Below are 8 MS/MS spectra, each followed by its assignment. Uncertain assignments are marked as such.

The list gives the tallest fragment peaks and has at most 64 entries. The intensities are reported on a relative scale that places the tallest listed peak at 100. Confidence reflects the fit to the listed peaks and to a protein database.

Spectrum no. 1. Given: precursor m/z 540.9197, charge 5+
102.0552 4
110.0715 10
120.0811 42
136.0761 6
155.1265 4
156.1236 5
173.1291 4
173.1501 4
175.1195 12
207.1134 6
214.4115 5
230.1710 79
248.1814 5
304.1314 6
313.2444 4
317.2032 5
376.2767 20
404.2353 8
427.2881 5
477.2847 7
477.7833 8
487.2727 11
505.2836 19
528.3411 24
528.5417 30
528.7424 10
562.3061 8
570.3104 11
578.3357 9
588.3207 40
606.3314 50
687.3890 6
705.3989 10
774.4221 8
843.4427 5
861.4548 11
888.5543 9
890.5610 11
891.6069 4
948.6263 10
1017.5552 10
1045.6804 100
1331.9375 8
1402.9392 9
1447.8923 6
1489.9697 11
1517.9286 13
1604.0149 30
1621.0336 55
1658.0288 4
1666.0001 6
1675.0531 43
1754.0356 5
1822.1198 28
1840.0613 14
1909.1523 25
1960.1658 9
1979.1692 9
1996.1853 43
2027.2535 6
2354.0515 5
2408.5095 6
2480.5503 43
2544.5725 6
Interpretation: (tmt)-SSTTVSSFANSK(tmt)PGSAK(tmt)K(tmt)
Probability correct: 99%
Other contenders: none close
Precursor neutral mass: 2699.562 Da
Fragment assignments:
102.0552 4 unknown
110.0715 10 unknown
120.0811 42 imm. F
136.0761 6 unknown
155.1265 4 unknown
156.1236 5 unknown
173.1291 4 unknown
173.1501 4 unknown
175.1195 12 unknown
207.1134 6 unknown
214.4115 5 unknown
230.1710 79 intact tag
248.1814 5 unknown
304.1314 6 unknown
313.2444 4 unknown
317.2032 5 b1
376.2767 20 y1
404.2353 8 b2
427.2881 5 unknown
477.2847 7 a3
477.7833 8 unknown
487.2727 11 b3-H2O
505.2836 19 b3
528.3411 24 unknown
528.5417 30 unknown
528.7424 10 unknown
562.3061 8 unknown
570.3104 11 unknown
578.3357 9 a4
588.3207 40 b4-H2O
606.3314 50 b4
687.3890 6 b5-H2O
705.3989 10 b5
774.4221 8 b6-H2O
843.4427 5 unknown
861.4548 11 b7-H2O
888.5543 9 unknown
890.5610 11 unknown
891.6069 4 y4
948.6263 10 y5
1017.5552 10 unknown
1045.6804 100 y6
1331.9375 8 unknown
1402.9392 9 y7
1447.8923 6 unknown
1489.9697 11 y8
1517.9286 13 unknown
1604.0149 30 y9
1621.0336 55 unknown
1658.0288 4 y10-NH3
1666.0001 6 unknown
1675.0531 43 y10
1754.0356 5 unknown
1822.1198 28 y11
1840.0613 14 unknown
1909.1523 25 y12
1960.1658 9 unknown
1979.1692 9 y13-NH3
1996.1853 43 y13
2027.2535 6 unknown
2354.0515 5 unknown
2408.5095 6 unknown
2480.5503 43 unknown
2544.5725 6 unknown

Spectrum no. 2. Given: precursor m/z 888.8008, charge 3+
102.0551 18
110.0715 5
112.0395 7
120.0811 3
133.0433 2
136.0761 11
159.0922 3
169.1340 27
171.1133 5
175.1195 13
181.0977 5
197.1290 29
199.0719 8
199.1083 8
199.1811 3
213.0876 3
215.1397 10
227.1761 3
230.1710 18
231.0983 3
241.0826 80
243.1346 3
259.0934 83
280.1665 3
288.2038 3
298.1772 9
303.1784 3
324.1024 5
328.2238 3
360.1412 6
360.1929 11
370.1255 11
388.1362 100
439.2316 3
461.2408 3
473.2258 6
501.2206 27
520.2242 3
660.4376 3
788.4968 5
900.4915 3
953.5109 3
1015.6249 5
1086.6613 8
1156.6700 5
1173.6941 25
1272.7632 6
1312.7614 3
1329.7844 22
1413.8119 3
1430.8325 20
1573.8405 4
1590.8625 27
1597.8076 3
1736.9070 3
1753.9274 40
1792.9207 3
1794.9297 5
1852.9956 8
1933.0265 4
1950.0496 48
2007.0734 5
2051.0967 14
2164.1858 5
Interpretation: (ac)-SEEIITPVYC(cam)TGVSAQVQK(tmt)QR
Probability correct: 99%
Other contenders: none close
Precursor neutral mass: 2663.381 Da
Fragment assignments:
102.0551 18 a1
110.0715 5 unknown
112.0395 7 unknown
120.0811 3 unknown
133.0433 2 imm. C(cam)
136.0761 11 imm. Y
159.0922 3 unknown
169.1340 27 PV-CO internal
171.1133 5 TP-CO internal
175.1195 13 y1
181.0977 5 TP-H2O internal
197.1290 29 PV internal
199.0719 8 unknown
199.1083 8 TP internal
199.1811 3 II-CO internal
213.0876 3 unknown
215.1397 10 IT internal
227.1761 3 II internal
230.1710 18 intact tag
231.0983 3 a2
241.0826 80 b2-H2O
243.1346 3 EI internal
259.0934 83 b2
280.1665 3 TPV-H2O internal
288.2038 3 unknown
298.1772 9 TPV internal
303.1784 3 y2
324.1024 5 YC(cam) internal
328.2238 3 IIT internal
360.1412 6 a3
360.1929 11 PVY internal
370.1255 11 b3-H2O
388.1362 100 b3
439.2316 3 unknown
461.2408 3 TPVY internal
473.2258 6 a4
501.2206 27 b4
520.2242 3 PVYC(cam) internal
660.4376 3 y3
788.4968 5 y4
900.4915 3 unknown
953.5109 3 unknown
1015.6249 5 y6
1086.6613 8 y7
1156.6700 5 y8-NH3
1173.6941 25 y8
1272.7632 6 y9
1312.7614 3 y10-NH3
1329.7844 22 y10
1413.8119 3 y11-NH3
1430.8325 20 y11
1573.8405 4 y12-NH3
1590.8625 27 y12
1597.8076 3 unknown
1736.9070 3 y13-NH3
1753.9274 40 y13
1792.9207 3 unknown
1794.9297 5 unknown
1852.9956 8 y14
1933.0265 4 y15-NH3
1950.0496 48 y15
2007.0734 5 unknown
2051.0967 14 y16
2164.1858 5 y17

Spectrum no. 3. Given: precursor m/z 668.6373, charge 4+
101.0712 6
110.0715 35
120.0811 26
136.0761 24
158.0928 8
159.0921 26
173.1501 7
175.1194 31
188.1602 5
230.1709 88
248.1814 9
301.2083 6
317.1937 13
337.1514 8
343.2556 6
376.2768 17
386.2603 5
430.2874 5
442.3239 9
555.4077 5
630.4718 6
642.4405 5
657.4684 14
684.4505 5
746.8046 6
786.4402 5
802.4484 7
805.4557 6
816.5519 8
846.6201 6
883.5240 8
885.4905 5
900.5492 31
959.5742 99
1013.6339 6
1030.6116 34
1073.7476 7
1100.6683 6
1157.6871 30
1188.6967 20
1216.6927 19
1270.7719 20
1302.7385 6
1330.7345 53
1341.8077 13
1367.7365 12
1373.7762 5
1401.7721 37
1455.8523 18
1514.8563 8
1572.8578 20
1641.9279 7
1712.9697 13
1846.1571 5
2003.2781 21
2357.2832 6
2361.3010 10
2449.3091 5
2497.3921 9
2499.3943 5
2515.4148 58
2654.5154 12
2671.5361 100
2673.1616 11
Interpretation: (tmt)-AK(tmt)WDAWNALGSLPK(tmt)EAAR
Probability correct: 99%
Other contenders: none close
Precursor neutral mass: 2670.520 Da
Fragment assignments:
101.0712 6 unknown
110.0715 35 unknown
120.0811 26 unknown
136.0761 24 unknown
158.0928 8 y1-NH3
159.0921 26 imm. W
173.1501 7 unknown
175.1194 31 y1
188.1602 5 unknown
230.1709 88 intact tag
248.1814 9 unknown
301.2083 6 b1
317.1937 13 y3
337.1514 8 unknown
343.2556 6 unknown
376.2768 17 unknown
386.2603 5 unknown
430.2874 5 unknown
442.3239 9 unknown
555.4077 5 unknown
630.4718 6 a2
642.4405 5 unknown
657.4684 14 unknown
684.4505 5 unknown
746.8046 6 unknown
786.4402 5 b10++
802.4484 7 unknown
805.4557 6 unknown
816.5519 8 a3
846.6201 6 unknown
883.5240 8 y6-NH3
885.4905 5 unknown
900.5492 31 y6
959.5742 99 b4
1013.6339 6 y7
1030.6116 34 b5
1073.7476 7 unknown
1100.6683 6 y8
1157.6871 30 y9
1188.6967 20 a6
1216.6927 19 b6
1270.7719 20 y10
1302.7385 6 a7
1330.7345 53 b7
1341.8077 13 y11
1367.7365 12 unknown
1373.7762 5 a8
1401.7721 37 b8
1455.8523 18 y12
1514.8563 8 b9
1572.8578 20 unknown
1641.9279 7 y13
1712.9697 13 y14
1846.1571 5 unknown
2003.2781 21 unknown
2357.2832 6 unknown
2361.3010 10 unknown
2449.3091 5 unknown
2497.3921 9 unknown
2499.3943 5 unknown
2515.4148 58 unknown
2654.5154 12 unknown
2671.5361 100 precursor
2673.1616 11 unknown

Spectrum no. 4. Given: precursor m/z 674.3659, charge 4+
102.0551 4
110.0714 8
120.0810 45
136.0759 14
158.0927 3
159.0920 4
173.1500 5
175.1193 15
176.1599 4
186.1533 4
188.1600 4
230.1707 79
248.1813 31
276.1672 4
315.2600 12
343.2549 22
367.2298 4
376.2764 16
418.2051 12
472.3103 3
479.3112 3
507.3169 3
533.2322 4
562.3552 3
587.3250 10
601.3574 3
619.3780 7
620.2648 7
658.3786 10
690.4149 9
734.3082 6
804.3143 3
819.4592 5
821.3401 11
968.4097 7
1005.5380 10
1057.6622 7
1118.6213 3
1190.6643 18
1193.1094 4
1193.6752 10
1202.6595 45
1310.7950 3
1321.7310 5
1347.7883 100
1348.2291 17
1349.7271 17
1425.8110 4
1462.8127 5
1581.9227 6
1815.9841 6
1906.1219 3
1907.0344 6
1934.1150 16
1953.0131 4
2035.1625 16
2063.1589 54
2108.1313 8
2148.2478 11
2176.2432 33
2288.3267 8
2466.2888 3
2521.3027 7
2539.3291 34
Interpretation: (tmt)-LEDTYFDRDVEK(tmt)AFMK(tmt)
Probability correct: 90%
Other contenders: none close
Precursor neutral mass: 2693.434 Da
Fragment assignments:
102.0551 4 imm. E
110.0714 8 unknown
120.0810 45 imm. F
136.0759 14 imm. Y
158.0927 3 unknown
159.0920 4 unknown
173.1500 5 unknown
175.1193 15 unknown
176.1599 4 unknown
186.1533 4 unknown
188.1600 4 unknown
230.1707 79 intact tag
248.1813 31 unknown
276.1672 4 unknown
315.2600 12 a1
343.2549 22 b1
367.2298 4 unknown
376.2764 16 y1
418.2051 12 unknown
472.3103 3 unknown
479.3112 3 unknown
507.3169 3 y2
533.2322 4 unknown
562.3552 3 unknown
587.3250 10 b3
601.3574 3 unknown
619.3780 7 unknown
620.2648 7 unknown
658.3786 10 unknown
690.4149 9 unknown
734.3082 6 unknown
804.3143 3 unknown
819.4592 5 unknown
821.3401 11 unknown
968.4097 7 unknown
1005.5380 10 unknown
1057.6622 7 unknown
1118.6213 3 unknown
1190.6643 18 unknown
1193.1094 4 unknown
1193.6752 10 unknown
1202.6595 45 unknown
1310.7950 3 y7
1321.7310 5 unknown
1347.7883 100 unknown
1348.2291 17 unknown
1349.7271 17 unknown
1425.8110 4 y8
1462.8127 5 unknown
1581.9227 6 y9
1815.9841 6 unknown
1906.1219 3 unknown
1907.0344 6 unknown
1934.1150 16 unknown
1953.0131 4 b12-NH3
2035.1625 16 unknown
2063.1589 54 unknown
2108.1313 8 y13
2148.2478 11 unknown
2176.2432 33 unknown
2288.3267 8 unknown
2466.2888 3 unknown
2521.3027 7 unknown
2539.3291 34 unknown

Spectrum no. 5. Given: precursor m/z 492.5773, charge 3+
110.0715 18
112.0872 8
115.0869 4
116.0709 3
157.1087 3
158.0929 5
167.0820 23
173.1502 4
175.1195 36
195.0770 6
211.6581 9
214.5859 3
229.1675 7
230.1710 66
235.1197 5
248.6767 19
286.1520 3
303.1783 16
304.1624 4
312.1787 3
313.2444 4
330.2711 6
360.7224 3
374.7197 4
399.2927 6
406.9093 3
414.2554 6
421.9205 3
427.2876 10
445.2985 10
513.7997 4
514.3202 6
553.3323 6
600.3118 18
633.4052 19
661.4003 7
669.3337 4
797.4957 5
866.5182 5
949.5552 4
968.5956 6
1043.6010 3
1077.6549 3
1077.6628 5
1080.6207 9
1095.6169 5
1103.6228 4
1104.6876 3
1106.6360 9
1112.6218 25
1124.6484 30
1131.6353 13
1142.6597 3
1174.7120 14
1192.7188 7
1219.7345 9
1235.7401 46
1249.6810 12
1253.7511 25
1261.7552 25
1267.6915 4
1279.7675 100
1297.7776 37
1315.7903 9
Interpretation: (tmt)-TT(ph)S(ph)QK(tmt)HR
Probability correct: 50%
Other contenders: (tmt)-T(ph)TS(ph)QK(tmt)HR 40%
Precursor neutral mass: 1474.710 Da
Fragment assignments under the best match:
110.0715 18 imm. H
112.0872 8 imm. R-NH3
115.0869 4 unknown
116.0709 3 unknown
157.1087 3 y1-H2O
158.0929 5 y1-NH3
167.0820 23 unknown
173.1502 4 unknown
175.1195 36 y1
195.0770 6 unknown
211.6581 9 unknown
214.5859 3 unknown
229.1675 7 unknown
230.1710 66 intact tag
235.1197 5 unknown
248.6767 19 unknown
286.1520 3 unknown
303.1783 16 unknown
304.1624 4 unknown
312.1787 3 y2
313.2444 4 unknown
330.2711 6 unknown
360.7224 3 unknown
374.7197 4 unknown
399.2927 6 unknown
406.9093 3 unknown
414.2554 6 b2-H3PO4
421.9205 3 unknown
427.2876 10 unknown
445.2985 10 unknown
513.7997 4 unknown
514.3202 6 unknown
553.3323 6 unknown
600.3118 18 unknown
633.4052 19 unknown
661.4003 7 unknown
669.3337 4 unknown
797.4957 5 y4
866.5182 5 y5-H3PO4
949.5552 4 unknown
968.5956 6 unknown
1043.6010 3 unknown
1077.6549 3 unknown
1077.6628 5 unknown
1080.6207 9 unknown
1095.6169 5 unknown
1103.6228 4 unknown
1104.6876 3 unknown
1106.6360 9 unknown
1112.6218 25 unknown
1124.6484 30 unknown
1131.6353 13 unknown
1142.6597 3 unknown
1174.7120 14 unknown
1192.7188 7 unknown
1219.7345 9 unknown
1235.7401 46 unknown
1249.6810 12 unknown
1253.7511 25 unknown
1261.7552 25 unknown
1267.6915 4 unknown
1279.7675 100 unknown
1297.7776 37 unknown
1315.7903 9 unknown

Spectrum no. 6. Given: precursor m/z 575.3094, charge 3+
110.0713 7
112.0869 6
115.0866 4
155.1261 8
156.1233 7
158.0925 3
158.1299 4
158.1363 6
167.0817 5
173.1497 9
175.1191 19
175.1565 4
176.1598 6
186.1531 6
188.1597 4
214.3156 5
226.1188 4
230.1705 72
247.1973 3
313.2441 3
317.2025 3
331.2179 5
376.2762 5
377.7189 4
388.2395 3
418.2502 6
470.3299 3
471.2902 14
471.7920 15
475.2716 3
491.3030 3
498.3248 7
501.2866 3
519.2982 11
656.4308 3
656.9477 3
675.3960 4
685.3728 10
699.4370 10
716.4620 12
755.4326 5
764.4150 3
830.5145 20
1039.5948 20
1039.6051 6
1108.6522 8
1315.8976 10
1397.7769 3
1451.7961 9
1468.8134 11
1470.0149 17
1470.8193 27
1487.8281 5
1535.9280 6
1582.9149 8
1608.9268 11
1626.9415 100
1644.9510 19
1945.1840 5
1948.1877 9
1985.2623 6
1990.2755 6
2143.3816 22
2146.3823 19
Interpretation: (tmt)-TSTPS(ph)PQPSK(tmt)R
Probability correct: 85%
Other contenders: something else 15%
Precursor neutral mass: 1722.906 Da
Fragment assignments:
110.0713 7 unknown
112.0869 6 imm. R-NH3
115.0866 4 unknown
155.1261 8 unknown
156.1233 7 unknown
158.0925 3 y1-NH3
158.1299 4 unknown
158.1363 6 unknown
167.0817 5 unknown
173.1497 9 unknown
175.1191 19 y1
175.1565 4 unknown
176.1598 6 unknown
186.1531 6 unknown
188.1597 4 unknown
214.3156 5 unknown
226.1188 4 unknown
230.1705 72 intact tag
247.1973 3 unknown
313.2441 3 unknown
317.2025 3 unknown
331.2179 5 b1
376.2762 5 unknown
377.7189 4 unknown
388.2395 3 unknown
418.2502 6 b2
470.3299 3 unknown
471.2902 14 y6++
471.7920 15 y6++ 13C
475.2716 3 unknown
491.3030 3 a3
498.3248 7 unknown
501.2866 3 b3-H2O
519.2982 11 b3
656.4308 3 unknown
656.9477 3 unknown
675.3960 4 unknown
685.3728 10 b5-H3PO4
699.4370 10 y4-NH3
716.4620 12 y4
755.4326 5 unknown
764.4150 3 unknown
830.5145 20 unknown
1039.5948 20 unknown
1039.6051 6 unknown
1108.6522 8 unknown
1315.8976 10 unknown
1397.7769 3 unknown
1451.7961 9 unknown
1468.8134 11 unknown
1470.0149 17 unknown
1470.8193 27 unknown
1487.8281 5 unknown
1535.9280 6 unknown
1582.9149 8 unknown
1608.9268 11 unknown
1626.9415 100 unknown
1644.9510 19 unknown
1945.1840 5 unknown
1948.1877 9 unknown
1985.2623 6 unknown
1990.2755 6 unknown
2143.3816 22 unknown
2146.3823 19 unknown

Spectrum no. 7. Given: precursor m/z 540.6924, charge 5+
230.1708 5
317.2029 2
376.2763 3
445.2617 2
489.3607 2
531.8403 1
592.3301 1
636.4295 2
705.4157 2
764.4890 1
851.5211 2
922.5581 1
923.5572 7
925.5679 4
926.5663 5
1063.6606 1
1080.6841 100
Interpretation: (tmt)-LGQSDPAPLQHQM(ox)DIYQK(tmt)R
Probability correct: 60%
Other contenders: (tmt)-SQEHFTALGSFYFLHESLK(tmt) 15%; something else 25%
Precursor neutral mass: 2698.426 Da
Fragment assignments under the best match:
230.1708 5 intact tag
317.2029 2 unknown
376.2763 3 unknown
445.2617 2 unknown
489.3607 2 unknown
531.8403 1 unknown
592.3301 1 unknown
636.4295 2 unknown
705.4157 2 unknown
764.4890 1 unknown
851.5211 2 unknown
922.5581 1 unknown
923.5572 7 unknown
925.5679 4 unknown
926.5663 5 unknown
1063.6606 1 unknown
1080.6841 100 unknown

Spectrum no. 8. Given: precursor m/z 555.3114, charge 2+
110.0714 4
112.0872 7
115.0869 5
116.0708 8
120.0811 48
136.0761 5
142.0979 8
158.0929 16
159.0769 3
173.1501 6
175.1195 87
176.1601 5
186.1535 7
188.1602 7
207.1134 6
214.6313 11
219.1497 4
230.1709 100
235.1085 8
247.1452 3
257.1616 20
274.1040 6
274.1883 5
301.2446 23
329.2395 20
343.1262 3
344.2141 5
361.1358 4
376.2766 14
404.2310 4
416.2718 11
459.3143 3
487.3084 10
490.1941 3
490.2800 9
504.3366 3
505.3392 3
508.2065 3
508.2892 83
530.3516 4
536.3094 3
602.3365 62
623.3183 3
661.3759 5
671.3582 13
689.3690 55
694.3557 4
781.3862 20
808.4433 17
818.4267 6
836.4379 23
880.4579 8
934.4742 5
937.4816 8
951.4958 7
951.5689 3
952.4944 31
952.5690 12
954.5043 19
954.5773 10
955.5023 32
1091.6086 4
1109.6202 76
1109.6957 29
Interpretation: (tmt)-VSADSFVR
Probability correct: 99%
Other contenders: none close
Precursor neutral mass: 1108.608 Da
Fragment assignments:
110.0714 4 unknown
112.0872 7 imm. R-NH3
115.0869 5 unknown
116.0708 8 unknown
120.0811 48 imm. F
136.0761 5 unknown
142.0979 8 unknown
158.0929 16 y1-NH3
159.0769 3 SA internal
173.1501 6 unknown
175.1195 87 y1
176.1601 5 unknown
186.1535 7 unknown
188.1602 7 unknown
207.1134 6 SF-CO internal
214.6313 11 unknown
219.1497 4 FV-CO internal
230.1709 100 intact tag
235.1085 8 SF internal
247.1452 3 FV internal
257.1616 20 y2-NH3
274.1040 6 SAD internal
274.1883 5 y2
301.2446 23 a1
329.2395 20 b1
343.1262 3 unknown
344.2141 5 unknown
361.1358 4 SADS internal
376.2766 14 unknown
404.2310 4 y3-NH3
416.2718 11 b2
459.3143 3 a3
487.3084 10 b3
490.1941 3 unknown
490.2800 9 y4-H2O
504.3366 3 unknown
505.3392 3 unknown
508.2065 3 unknown
508.2892 83 y4
530.3516 4 unknown
536.3094 3 unknown
602.3365 62 b4
623.3183 3 y5
661.3759 5 a5
671.3582 13 b5-H2O
689.3690 55 b5
694.3557 4 y6
781.3862 20 y7
808.4433 17 a6
818.4267 6 b6-H2O
836.4379 23 b6
880.4579 8 unknown
934.4742 5 unknown
937.4816 8 unknown
951.4958 7 unknown
951.5689 3 unknown
952.4944 31 unknown
952.5690 12 unknown
954.5043 19 unknown
954.5773 10 unknown
955.5023 32 unknown
1091.6086 4 unknown
1109.6202 76 precursor
1109.6957 29 unknown

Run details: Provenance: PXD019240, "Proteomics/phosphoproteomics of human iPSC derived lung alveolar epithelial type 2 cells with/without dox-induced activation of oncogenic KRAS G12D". This sample is of Homo sapiens origin. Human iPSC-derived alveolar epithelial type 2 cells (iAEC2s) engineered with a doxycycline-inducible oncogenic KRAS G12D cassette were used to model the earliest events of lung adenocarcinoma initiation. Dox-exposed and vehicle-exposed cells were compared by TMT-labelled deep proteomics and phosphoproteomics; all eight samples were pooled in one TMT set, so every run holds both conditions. Enzyme: trypsin. Acquisition instrument: Q Exactive HF-X. These are deconvoluted peaks, so an ion of higher charge, the precursor included, can appear at its 1+ m/z.